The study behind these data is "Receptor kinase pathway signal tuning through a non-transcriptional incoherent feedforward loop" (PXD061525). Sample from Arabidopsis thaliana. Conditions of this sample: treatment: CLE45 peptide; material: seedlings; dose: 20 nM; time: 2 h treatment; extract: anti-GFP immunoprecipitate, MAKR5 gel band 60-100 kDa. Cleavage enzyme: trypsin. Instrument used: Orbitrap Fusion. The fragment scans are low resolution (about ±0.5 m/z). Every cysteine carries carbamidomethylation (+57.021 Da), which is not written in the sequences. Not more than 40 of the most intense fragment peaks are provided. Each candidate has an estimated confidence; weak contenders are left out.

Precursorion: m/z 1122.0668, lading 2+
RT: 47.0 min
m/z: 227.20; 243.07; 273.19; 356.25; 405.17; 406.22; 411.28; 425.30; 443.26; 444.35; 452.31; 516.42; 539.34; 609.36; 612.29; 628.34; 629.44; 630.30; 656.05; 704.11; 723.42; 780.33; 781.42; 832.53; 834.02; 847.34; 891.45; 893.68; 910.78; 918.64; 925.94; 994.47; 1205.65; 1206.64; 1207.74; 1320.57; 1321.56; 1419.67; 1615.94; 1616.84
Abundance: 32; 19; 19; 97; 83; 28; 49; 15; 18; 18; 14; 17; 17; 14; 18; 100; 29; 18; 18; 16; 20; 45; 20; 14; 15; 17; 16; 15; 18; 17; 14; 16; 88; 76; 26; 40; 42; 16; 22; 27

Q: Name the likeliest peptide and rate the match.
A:
1. [Acetyl]-ALESNAPVVDPNTIGNSFVEK (very high, 99%)

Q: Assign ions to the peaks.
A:
227.20: b2
356.25: b3
425.30: b4-H2O
443.26: b4
539.34: b5-H2O
609.36: y5
628.34: b6
629.44: b6 M+1
723.42: y6
780.33: y7
781.42: y7 M+1
893.68: y8
994.47: y9
1205.65: y11
1206.64: y11 M+1
1320.57: y12
1321.56: y12 M+1
1419.67: y13
1615.94: y15
1616.84: b16-H2O

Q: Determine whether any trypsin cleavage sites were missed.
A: There are none.

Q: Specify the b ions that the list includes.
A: b2, b3, b4 and b6.

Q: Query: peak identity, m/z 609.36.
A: m/z 609.36 is identified as y5, representing the last 5 residues (SFVEK), charge 1+.